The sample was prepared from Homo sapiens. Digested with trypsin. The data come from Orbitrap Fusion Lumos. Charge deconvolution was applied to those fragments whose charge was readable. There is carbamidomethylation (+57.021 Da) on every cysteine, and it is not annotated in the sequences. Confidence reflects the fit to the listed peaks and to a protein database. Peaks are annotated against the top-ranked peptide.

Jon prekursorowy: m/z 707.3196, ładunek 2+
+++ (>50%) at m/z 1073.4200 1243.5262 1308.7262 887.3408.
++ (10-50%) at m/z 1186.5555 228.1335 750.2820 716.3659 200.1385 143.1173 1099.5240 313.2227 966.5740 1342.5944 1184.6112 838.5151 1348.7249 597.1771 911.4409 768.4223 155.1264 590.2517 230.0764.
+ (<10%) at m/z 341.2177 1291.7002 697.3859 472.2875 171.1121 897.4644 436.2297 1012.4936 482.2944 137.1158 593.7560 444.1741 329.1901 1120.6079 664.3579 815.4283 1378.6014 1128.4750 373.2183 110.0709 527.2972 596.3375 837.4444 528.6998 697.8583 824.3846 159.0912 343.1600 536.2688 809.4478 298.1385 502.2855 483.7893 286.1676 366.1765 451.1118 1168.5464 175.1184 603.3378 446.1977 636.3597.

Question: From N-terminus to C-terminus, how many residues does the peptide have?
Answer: Peptide length = 12 residues.

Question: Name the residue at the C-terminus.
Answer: K, lysine.

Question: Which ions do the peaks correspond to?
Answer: 110.0709 = imm. H | 137.1158 = y1-18 | 143.1173 = a2 | 155.1264 = y1 | 159.0912 = imm. W | 171.1121 = b2 | 200.1385 = a3 | 228.1335 = b3 | 286.1676 = y2 | 313.2227 = a4 | 341.2177 = b4 | 444.1741 = y7(2+) | 446.1977 = y3 | 527.2972 = b5 | 528.6998 = y8-17(2+) | 590.2517 = y5 | 593.7560 = y9(2+) | 636.3597 = a6 | 664.3579 = b6 | 750.2820 = y6 | 824.3846 = b7 | 887.3408 = y7 | 1073.4200 = y8 | 1128.4750 = b10 | 1243.5262 = y10 | 1342.5944 = y11

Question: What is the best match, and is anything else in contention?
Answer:
#1 AVGIWHCGSCMK(+8) (near certain, 99%)

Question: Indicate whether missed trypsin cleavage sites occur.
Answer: None.

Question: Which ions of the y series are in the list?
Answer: y1, y2, y3, y5, y6, y7, y8, y9, y10 and y11.